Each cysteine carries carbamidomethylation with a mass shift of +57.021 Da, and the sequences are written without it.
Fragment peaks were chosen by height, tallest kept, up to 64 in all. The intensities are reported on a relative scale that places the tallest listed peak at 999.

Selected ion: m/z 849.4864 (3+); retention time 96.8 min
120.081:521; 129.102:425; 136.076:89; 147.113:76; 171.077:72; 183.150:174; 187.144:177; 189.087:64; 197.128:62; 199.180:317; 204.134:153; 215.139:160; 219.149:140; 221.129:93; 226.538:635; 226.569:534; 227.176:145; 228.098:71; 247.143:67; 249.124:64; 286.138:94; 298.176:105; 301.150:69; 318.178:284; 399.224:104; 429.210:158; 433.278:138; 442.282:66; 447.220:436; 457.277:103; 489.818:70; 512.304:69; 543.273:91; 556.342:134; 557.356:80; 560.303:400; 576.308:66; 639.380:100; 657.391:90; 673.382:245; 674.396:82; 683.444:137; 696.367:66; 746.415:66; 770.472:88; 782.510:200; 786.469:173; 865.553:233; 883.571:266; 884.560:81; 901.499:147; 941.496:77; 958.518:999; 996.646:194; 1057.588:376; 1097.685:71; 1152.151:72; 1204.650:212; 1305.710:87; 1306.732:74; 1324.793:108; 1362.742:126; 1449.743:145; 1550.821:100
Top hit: LIKGGTLVTITSGTFVGDLLIENGK
Probability: 0.75
Not ruled out: LIKGGTLVTITSGTFVGDILIENGK [0.25]
Observed mass: 2545.437 Da
Identified fragments (best match): {"120.081": "F immonium", "129.102": "y(1)-H2O", "147.113": "y(1)", "171.077": "internal-TS-H2O", "187.144": "internal-TL-CO", "189.087": "internal-TS", "197.128": "internal-TL-H2O", "199.180": "a(2)", "204.134": "y(2)", "215.139": "internal-TL", "219.149": "internal-FV-CO", "221.129": "internal-TF-CO", "227.176": "b(2)", "247.143": "internal-FV", "249.124": "internal-TF", "286.138": "internal-GDL", "301.150": "y(3)-NH3", "318.178": "y(3)", "399.224": "internal-GDLL", "429.210": "y(4)-H2O", "433.278": "b(9)-H2O++", "442.282": "b(9)++", "447.220": "y(4)", "489.818": "b(10)-H2O++", "543.273": "y(5)-NH3", "560.303": "y(5)", "673.382": "y(6)", "683.444": "b(7)", "782.510": "b(8)", "786.469": "y(7)", "865.553": "b(9)-H2O", "883.571": "b(9)", "901.499": "y(8)", "941.496": "y(9)-NH3", "958.518": "y(9)", "996.646": "b(10)", "1057.588": "y(10)", "1097.685": "b(11)", "1204.650": "y(11)", "1305.710": "y(12)", "1324.793": "b(14)-H2O", "1362.742": "y(13)", "1449.743": "y(14)", "1550.821": "y(15)"}

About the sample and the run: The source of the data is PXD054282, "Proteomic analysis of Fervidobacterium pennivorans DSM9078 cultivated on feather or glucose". Organism(s): Fervidobacterium pennivorans DSM 9078. Experimental condition: strain: DSM 9078; genome: CP003260. Enzymatic digestion was performed using trypsin. Run on Orbitrap Exploris 480.